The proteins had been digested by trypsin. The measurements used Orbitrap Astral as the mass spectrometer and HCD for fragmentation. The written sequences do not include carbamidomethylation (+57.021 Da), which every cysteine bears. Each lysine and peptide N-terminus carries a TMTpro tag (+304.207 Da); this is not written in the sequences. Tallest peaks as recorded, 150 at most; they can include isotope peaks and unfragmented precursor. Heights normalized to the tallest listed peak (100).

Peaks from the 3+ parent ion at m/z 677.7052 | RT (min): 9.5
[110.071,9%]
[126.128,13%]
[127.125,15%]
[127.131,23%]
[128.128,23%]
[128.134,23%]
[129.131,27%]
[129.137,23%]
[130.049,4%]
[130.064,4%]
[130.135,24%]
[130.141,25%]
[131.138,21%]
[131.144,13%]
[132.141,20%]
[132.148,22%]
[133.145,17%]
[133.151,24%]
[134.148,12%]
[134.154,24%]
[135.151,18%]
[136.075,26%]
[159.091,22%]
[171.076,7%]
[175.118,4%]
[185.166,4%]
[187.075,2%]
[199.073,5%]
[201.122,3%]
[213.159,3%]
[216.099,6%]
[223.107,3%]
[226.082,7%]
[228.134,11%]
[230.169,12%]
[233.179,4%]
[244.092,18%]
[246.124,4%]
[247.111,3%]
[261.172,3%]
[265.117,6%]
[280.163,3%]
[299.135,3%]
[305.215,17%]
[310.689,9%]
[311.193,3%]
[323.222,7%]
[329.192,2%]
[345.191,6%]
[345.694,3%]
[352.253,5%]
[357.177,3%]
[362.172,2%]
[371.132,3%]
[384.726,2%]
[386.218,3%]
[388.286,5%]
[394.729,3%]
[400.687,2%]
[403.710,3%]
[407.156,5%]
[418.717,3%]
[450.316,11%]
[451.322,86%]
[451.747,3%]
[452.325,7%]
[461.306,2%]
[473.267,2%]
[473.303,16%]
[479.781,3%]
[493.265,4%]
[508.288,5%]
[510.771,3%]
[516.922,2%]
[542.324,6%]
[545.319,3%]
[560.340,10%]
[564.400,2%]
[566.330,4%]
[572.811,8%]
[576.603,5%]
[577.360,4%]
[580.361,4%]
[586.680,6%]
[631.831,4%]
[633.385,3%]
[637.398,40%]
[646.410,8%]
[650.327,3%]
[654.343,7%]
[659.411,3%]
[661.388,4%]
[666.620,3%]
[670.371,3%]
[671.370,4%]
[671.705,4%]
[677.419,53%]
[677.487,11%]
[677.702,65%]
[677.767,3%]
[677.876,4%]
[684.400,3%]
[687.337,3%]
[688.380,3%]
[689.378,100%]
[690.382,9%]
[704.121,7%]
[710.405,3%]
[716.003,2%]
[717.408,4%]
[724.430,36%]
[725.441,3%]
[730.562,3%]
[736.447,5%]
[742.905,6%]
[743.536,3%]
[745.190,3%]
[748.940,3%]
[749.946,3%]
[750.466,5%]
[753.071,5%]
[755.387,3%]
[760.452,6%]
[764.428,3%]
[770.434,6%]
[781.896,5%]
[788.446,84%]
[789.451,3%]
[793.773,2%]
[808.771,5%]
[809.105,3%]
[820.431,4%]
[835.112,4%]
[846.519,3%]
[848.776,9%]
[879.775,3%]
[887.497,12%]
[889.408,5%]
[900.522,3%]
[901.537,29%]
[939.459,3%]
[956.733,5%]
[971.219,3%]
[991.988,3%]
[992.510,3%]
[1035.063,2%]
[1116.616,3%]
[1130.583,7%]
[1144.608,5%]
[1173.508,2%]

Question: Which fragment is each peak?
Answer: 451.322: y1 +K, 637.398: y2 +W, 724.430: y3 +S, 887.497: y4 +Y, 1130.583: y6 +NE, 473.303: b2 +PA, 560.340: b3 +S, 689.378: b4 +E, 788.446: b5 +V, 901.537: b6 +I, 1144.608: b8 +NE, 310.689: y2-NH3²⁺, 542.324: b3-H2O, 671.370: b4-H2O, 770.434: b5-H2O, 760.452: a5, 1116.616: a8, 677.702: prec³⁺, 185.166: internal VI-CO, 213.159: internal VI, 216.099: internal NE-CO, 226.082: internal NE-H2O, 228.134: internal IN, 244.092: internal NE, 357.177: internal INE, 407.156: internal NEY, 136.075: immonium Y, 159.091: immonium W, 305.215: tag ion, 126.128: tag reporter, 127.125: tag reporter, 127.131: tag reporter, 128.128: tag reporter, 128.134: tag reporter, 129.131: tag reporter, 129.137: tag reporter, 130.135: tag reporter, 130.141: tag reporter, 131.138: tag reporter, 131.144: tag reporter, 132.141: tag reporter, 132.148: tag reporter, 133.145: tag reporter, 133.151: tag reporter, 134.148: tag reporter, 134.154: tag reporter, 135.151: tag reporter, 311.193: y2-NH3²⁺ isotope, 452.325: y1 isotope, 690.382: b4 isotope, 789.451: b5 isotope

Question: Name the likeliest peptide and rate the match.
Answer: PASEVINEYSWK
Probability: 99%

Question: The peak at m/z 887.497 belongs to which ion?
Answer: At m/z 887.497 the ion is y4, which denotes the last 4 residues (YSWK), charge 1+.